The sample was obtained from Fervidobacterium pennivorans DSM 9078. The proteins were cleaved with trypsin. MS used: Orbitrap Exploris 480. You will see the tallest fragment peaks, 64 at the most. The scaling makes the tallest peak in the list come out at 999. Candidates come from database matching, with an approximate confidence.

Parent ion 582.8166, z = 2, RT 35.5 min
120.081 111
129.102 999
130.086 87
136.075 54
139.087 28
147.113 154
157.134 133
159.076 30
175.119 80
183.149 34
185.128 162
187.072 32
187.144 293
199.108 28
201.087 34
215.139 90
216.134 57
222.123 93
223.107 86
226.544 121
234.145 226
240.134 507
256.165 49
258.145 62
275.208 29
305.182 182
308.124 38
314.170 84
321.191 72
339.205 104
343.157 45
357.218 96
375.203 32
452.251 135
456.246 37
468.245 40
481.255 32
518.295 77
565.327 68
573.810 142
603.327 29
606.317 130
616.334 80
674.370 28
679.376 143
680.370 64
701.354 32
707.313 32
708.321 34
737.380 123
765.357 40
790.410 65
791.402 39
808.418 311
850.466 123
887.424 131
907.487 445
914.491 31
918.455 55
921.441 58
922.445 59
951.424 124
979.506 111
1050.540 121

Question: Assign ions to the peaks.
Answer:
- 147.11: y1
- 234.15: y2
- 305.18: y3
- 452.25: y4
- 679.38: y6
- 808.42: y7
- 907.49: y8
- 518.30: y9++
- 258.15: b2
- 129.10: y1-H2O
- 130.09: y1-NH3
- 216.13: y2-H2O
- 790.41: y7-H2O
- 240.13: b2-H2O
- 339.21: b3-H2O
- 468.25: b4-H2O
- 573.81: p-H2O++
- 159.08: internal-AS
- 375.20: internal-NLF
- 456.25: internal-VENL
- 120.08: imm F

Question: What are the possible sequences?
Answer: EKVENLFASK
Match confidence: near certain

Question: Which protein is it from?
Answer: Transcriptional regulator (Ferpe_2047, H9UF01), residues 295 to 304.

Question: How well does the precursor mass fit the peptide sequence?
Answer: The calculated m/z equals 582.8166; accordingly, the error equals 0.0 ppm.

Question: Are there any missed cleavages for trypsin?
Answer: Uncut after K2; total 1.

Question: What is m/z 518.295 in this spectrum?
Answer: m/z 518.295 represents y9++, namely the last 9 residues (KVENLFASK), charge 2+.